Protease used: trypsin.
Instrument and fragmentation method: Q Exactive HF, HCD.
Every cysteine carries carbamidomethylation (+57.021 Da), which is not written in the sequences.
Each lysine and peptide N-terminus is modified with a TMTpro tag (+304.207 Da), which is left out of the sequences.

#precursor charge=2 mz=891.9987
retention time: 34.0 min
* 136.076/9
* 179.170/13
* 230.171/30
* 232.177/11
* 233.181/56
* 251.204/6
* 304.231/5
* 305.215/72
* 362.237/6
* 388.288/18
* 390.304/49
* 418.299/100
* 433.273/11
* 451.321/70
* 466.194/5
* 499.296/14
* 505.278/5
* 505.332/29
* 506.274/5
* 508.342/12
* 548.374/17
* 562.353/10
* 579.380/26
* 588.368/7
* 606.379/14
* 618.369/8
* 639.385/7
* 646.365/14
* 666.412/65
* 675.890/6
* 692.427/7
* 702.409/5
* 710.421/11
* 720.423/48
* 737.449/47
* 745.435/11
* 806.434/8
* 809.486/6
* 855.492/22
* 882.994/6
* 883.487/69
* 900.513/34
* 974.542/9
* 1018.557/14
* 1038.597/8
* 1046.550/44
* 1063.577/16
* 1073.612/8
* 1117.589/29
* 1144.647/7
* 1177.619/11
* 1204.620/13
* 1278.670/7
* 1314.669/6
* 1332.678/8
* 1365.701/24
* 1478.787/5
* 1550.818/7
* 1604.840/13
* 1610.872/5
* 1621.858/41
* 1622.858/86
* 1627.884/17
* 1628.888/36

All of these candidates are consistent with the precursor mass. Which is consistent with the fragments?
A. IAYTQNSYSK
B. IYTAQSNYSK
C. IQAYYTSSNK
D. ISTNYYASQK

The answer is D. Matches among the b and y ions: 4 for A, 4 for B, 4 for C and 18 for D.

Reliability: firm, 99%
Identified fragments: {"418.299": "b1+", "305.215": "whole tag", "451.321": "y1+", "883.487": "b5+", "666.412": "y3+", "390.304": "a1+", "720.423": "b4+", "737.449": "y4+", "1046.550": "b6+", "900.513": "y5+", "1117.589": "b7+", "505.332": "b2+", "579.380": "y2+", "1365.701": "y9+", "855.492": "a5+", "1063.577": "y6+", "1018.557": "a6+", "606.379": "b3+", "1204.620": "b8+", "1177.619": "y7+", "562.353": "y2-NH3+", "136.076": "imm. Y", "1332.678": "b9+", "692.427": "a4+", "588.368": "b3-H2O+", "1278.670": "y8+", "882.994": "prec-H2O++", "1314.669": "b9-H2O+", "466.194": "int(STNY)", "702.409": "b4-H2O+"}